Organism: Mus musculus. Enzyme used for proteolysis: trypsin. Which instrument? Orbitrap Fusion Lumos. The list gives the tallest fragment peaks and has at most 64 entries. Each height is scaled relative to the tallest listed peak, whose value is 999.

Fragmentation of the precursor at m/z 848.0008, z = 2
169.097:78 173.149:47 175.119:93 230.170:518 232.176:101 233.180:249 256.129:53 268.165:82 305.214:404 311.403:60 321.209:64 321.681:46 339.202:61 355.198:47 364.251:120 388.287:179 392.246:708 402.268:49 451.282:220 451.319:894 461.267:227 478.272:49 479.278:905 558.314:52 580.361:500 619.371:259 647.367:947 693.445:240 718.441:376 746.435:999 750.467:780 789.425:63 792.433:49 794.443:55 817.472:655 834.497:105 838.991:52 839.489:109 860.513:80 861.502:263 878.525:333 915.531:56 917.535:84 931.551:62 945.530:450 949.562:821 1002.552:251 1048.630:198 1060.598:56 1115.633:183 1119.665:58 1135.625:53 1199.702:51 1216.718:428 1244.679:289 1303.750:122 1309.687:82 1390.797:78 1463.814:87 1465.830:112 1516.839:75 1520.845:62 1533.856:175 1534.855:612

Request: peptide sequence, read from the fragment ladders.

Neutral mass 1693.987 Da (precursor m/z 848.0008, 2+).

y series, read from the C-terminus, starting from water plus a proton (19.018):
y1 451.319: +432.301 = K(+304.21)
y2 580.361: +129.042 = E
y3 693.445: +113.084 = L/I
y4 750.467: +57.022 = G
y5 878.525: +128.058 = Q
y6 949.562: +71.037 = A
y7 1048.630: +99.068 = V
y8 1119.665: +71.035 = A
y9 1216.718: +97.053 = P
y10 1303.750: +87.032 = S
Interval from the last y ion to the full peptide (MH+): 391.24 = S with the terminal +304.21

b ladder, read from the N-terminal end, beginning with a proton (1.007):
b1 392.246: +391.239 = S with the terminal +304.21
b2 479.278: +87.032 = S
b4 647.367: +168.089 = possibly A + P
b5 746.435: +99.068 = V
b6 817.472: +71.037 = A
b7 945.530: +128.058 = Q
b8 1002.552: +57.022 = G
b9 1115.633: +113.081 = L/I
b10 1244.679: +129.046 = E
Remainder from the last b ion to MH+ minus water: 432.30 = K(+304.21)

So the match is (tmtpro)-SSPAVAQGLEK(tmtpro), and its mass works out to 1693.986 Da. The steps do not tell L from I, so the letters chosen there are not shown by the ladders.

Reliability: 0.99
Peaks accounted for:
  451.319 y1
  580.361 y2
  693.445 y3
  750.467 y4
  878.525 y5
  949.562 y6
  1048.630 y7
  1119.665 y8
  1216.718 y9
  1303.750 y10
  392.246 b1
  479.278 b2
  647.367 b4
  746.435 b5
  817.472 b6
  945.530 b7
  1002.552 b8
  1115.633 b9
  1244.679 b10
  860.513 y5-18
  861.502 y5-17
  931.551 y6-18
  1199.702 y9-17
  461.267 b2-18
  558.314 b3-18
  364.251 a1
  451.282 a2
  619.371 a4
  718.441 a5
  917.535 a7
  838.991 parent-18^2+
  839.489 parent-17^2+
  169.097 int PA
  256.129 int SPA
  268.165 int PAV
  339.202 int PAVA
  355.198 int SPAV
  305.214 tag ion